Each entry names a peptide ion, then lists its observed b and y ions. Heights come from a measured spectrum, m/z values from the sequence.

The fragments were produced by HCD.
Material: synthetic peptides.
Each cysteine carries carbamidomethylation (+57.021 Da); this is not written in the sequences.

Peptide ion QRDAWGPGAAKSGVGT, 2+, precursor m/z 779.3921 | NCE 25
```
1) mz: 276.155, intensity: 2, id: y3
2) mz: 285.167, intensity: 10, id: b2
3) mz: 400.194, intensity: 24, id: b3
4) mz: 420.209, intensity: 15, id: y5
5) mz: 434.707, intensity: 3, id: b8^2
6) mz: 470.225, intensity: 7, id: b9^2
7) mz: 471.231, intensity: 15, id: b4
8) mz: 505.744, intensity: 3, id: b10^2
9) mz: 548.304, intensity: 22, id: y6
10) mz: 569.791, intensity: 12, id: b11^2
11) mz: 613.307, intensity: 44, id: b12^2
12) mz: 619.341, intensity: 22, id: y7
13) mz: 641.818, intensity: 34, id: b13^2
14) mz: 657.310, intensity: 49, id: b5
15) mz: 691.352, intensity: 100, id: b14^2
16) mz: 714.332, intensity: 43, id: b6
17) mz: 715.363, intensity: 23, id: y15^2
18) mz: 719.863, intensity: 37, id: b15^2
19) mz: 747.400, intensity: 7, id: y9
20) mz: 811.385, intensity: 4, id: b7
21) mz: 844.452, intensity: 20, id: y10
22) mz: 868.406, intensity: 9, id: b8
23) mz: 901.474, intensity: 26, id: y11
24) mz: 939.443, intensity: 36, id: b9
25) mz: 1010.480, intensity: 48, id: b10
26) mz: 1087.553, intensity: 5, id: y12
27) mz: 1138.575, intensity: 29, id: b11
28) mz: 1158.590, intensity: 14, id: y13
29) mz: 1273.617, intensity: 5, id: y14
```

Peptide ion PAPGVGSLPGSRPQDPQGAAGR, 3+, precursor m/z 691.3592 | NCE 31
```
1) mz: 169.097, intensity: 18, id: b2
2) mz: 175.119, intensity: 2, id: y1
3) mz: 323.171, intensity: 5, id: b4
4) mz: 328.677, intensity: 1, id: y7^2
5) mz: 422.240, intensity: 7, id: b5
6) mz: 431.236, intensity: 1, id: y5
7) mz: 479.261, intensity: 1, id: b6
8) mz: 620.313, intensity: 1, id: y12^2
9) mz: 648.824, intensity: 2, id: y13^2
10) mz: 656.347, intensity: 46, id: y7
11) mz: 679.377, intensity: 2, id: b8
12) mz: 697.350, intensity: 100, id: y14^2
13) mz: 753.892, intensity: 13, id: y15^2
14) mz: 797.408, intensity: 17, id: y16^2
15) mz: 825.919, intensity: 81, id: y17^2
16) mz: 875.453, intensity: 15, id: y18^2
17) mz: 903.964, intensity: 32, id: y19^2
18) mz: 952.490, intensity: 48, id: y20^2
19) mz: 988.009, intensity: 5, id: y21^2
20) mz: 996.486, intensity: 6, id: y10
21) mz: 1152.587, intensity: 2, id: y11
```

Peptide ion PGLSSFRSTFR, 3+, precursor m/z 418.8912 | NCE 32
```
1) mz: 155.081, intensity: 7, id: b2
2) mz: 175.119, intensity: 9, id: y1
3) mz: 268.166, intensity: 1, id: b3
4) mz: 322.187, intensity: 1, id: y2
5) mz: 333.688, intensity: 1, id: y5^2
6) mz: 355.198, intensity: 1, id: b4
7) mz: 373.203, intensity: 1, id: b7^2
8) mz: 407.222, intensity: 1, id: y6^2
9) mz: 423.235, intensity: 1, id: y3
10) mz: 442.230, intensity: 1, id: b5
11) mz: 450.738, intensity: 2, id: y7^2
12) mz: 494.254, intensity: 13, id: y8^2
13) mz: 510.267, intensity: 5, id: y4
14) mz: 540.777, intensity: 1, id: b10^2
15) mz: 550.796, intensity: 16, id: y9^2
16) mz: 579.307, intensity: 100, id: y10^2
17) mz: 589.298, intensity: 1, id: b6
```

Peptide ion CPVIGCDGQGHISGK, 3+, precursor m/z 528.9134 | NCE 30
```
1) mz: 147.113, intensity: 12, id: y1
2) mz: 204.134, intensity: 18, id: y2
3) mz: 258.091, intensity: 18, id: b2
4) mz: 271.158, intensity: 5, id: y5^2
5) mz: 291.166, intensity: 48, id: y3
6) mz: 299.669, intensity: 6, id: y6^2
7) mz: 357.159, intensity: 85, id: b3
8) mz: 363.698, intensity: 1, id: y7^2
9) mz: 392.209, intensity: 21, id: y8^2
10) mz: 404.250, intensity: 20, id: y4
11) mz: 449.723, intensity: 10, id: y9^2
12) mz: 470.243, intensity: 24, id: b4
13) mz: 527.265, intensity: 10, id: b5
14) mz: 529.738, intensity: 21, id: y10^2
15) mz: 541.309, intensity: 12, id: y5
16) mz: 558.249, intensity: 100, id: y11^2
17) mz: 591.245, intensity: 13, id: b11^2
18) mz: 598.331, intensity: 47, id: y6
19) mz: 614.791, intensity: 60, id: y12^2
20) mz: 664.325, intensity: 23, id: y13^2
21) mz: 687.295, intensity: 5, id: b6
22) mz: 691.303, intensity: 1, id: b13^2
23) mz: 712.851, intensity: 18, id: y14^2
24) mz: 726.389, intensity: 7, id: y7
25) mz: 783.411, intensity: 22, id: y8
26) mz: 802.322, intensity: 6, id: b7
27) mz: 898.438, intensity: 23, id: y9
28) mz: 987.402, intensity: 2, id: b9
29) mz: 1044.424, intensity: 2, id: b10
30) mz: 1058.468, intensity: 4, id: y10
31) mz: 1115.490, intensity: 20, id: y11
32) mz: 1228.574, intensity: 1, id: y12
```

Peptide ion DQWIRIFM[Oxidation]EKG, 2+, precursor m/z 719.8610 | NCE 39
```
1) mz: 204.134, intensity: 52, id: y2
2) mz: 244.093, intensity: 100, id: b2
3) mz: 333.177, intensity: 9, id: y3
4) mz: 350.182, intensity: 5, id: b5^2
5) mz: 406.724, intensity: 2, id: b6^2
6) mz: 430.172, intensity: 29, id: b3
7) mz: 480.212, intensity: 6, id: y4
8) mz: 543.256, intensity: 6, id: b4
9) mz: 627.281, intensity: 3, id: y5
10) mz: 662.348, intensity: 2, id: y10^2
11) mz: 699.357, intensity: 42, id: b5
12) mz: 812.441, intensity: 19, id: b6
13) mz: 896.466, intensity: 6, id: y7
14) mz: 959.510, intensity: 23, id: b7
15) mz: 1009.550, intensity: 4, id: y8
16) mz: 1106.545, intensity: 6, id: b8
17) mz: 1195.629, intensity: 6, id: y9
18) mz: 1235.588, intensity: 3, id: b9
```

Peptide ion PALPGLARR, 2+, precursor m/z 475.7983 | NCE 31
```
1) mz: 169.097, intensity: 100, id: b2
2) mz: 175.119, intensity: 53, id: y1
3) mz: 282.181, intensity: 27, id: b3
4) mz: 335.211, intensity: 61, id: y6^2
5) mz: 391.753, intensity: 29, id: y7^2
6) mz: 427.272, intensity: 16, id: y8^2
7) mz: 669.415, intensity: 75, id: y6
8) mz: 853.537, intensity: 5, id: y8
```